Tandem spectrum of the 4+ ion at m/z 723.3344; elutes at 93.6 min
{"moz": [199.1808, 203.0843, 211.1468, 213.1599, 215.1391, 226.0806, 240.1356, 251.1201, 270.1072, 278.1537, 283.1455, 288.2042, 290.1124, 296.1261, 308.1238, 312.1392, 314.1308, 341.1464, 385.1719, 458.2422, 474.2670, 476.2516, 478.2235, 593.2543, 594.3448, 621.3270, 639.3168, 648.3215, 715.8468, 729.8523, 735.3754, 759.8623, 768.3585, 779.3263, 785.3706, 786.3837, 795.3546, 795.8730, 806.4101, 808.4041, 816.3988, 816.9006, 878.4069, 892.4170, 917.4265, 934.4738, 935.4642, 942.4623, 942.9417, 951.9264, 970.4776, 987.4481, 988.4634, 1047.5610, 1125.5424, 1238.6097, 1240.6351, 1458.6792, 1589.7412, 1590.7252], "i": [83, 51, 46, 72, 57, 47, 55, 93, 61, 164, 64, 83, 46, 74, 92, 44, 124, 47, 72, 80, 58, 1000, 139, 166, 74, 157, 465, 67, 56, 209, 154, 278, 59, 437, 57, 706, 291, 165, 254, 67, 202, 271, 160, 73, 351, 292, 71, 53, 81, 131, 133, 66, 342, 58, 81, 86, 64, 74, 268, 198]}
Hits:
  YGSLTESLHHIGYMPSEAMFYPTMK, probability 99%
PTMs: none
Monoisotopic mass: 2889.3176 Da
Precursor mass error: -3.1 ppm
Share of listed intensity explained: 51%
Bonds covered: 13 of 24
Source protein: ABC transporter ATP-binding protein (IGS65_002910, A0AAX1K4M4)
Position in protein: 73-97
Organism: Streptococcus mutans
Observed mass: 2889.308 Da
Fragment matches: y2 at 278.1537 | y4 at 476.2516 | y5 at 639.3168 | y6 at 786.3837 | y7 at 917.4265 | b3 at 308.1238 | b9 at 988.4634 | b10 at 1125.5424 | b11 at 1238.6097 | b12++ at 648.3215 | b13 at 1458.6792 | b13++ at 729.8523 | b14 at 1589.7412 | b17++ at 951.9264 | b18++ at 987.4481 | y4-H2O at 458.2422 | b2-H2O at 203.0843 | b3-H2O at 290.1124 | b9-H2O at 970.4776 | b16-H2O++ at 878.4069 | b17-H2O++ at 942.9417 | int(LT) at 215.1391 | int(PSEA) at 385.1719

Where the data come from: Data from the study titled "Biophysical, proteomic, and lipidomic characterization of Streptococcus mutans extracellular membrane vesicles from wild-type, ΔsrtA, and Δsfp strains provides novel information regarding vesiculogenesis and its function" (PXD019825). Sample organism: Streptococcus mutans serotype C. Sample details: material: cytoplasmic membrane; medium: Terleckyj defined medium; genotype: srtA deletion. Proteins were subjected to digestion with trypsin. Spectra from Q Exactive HF.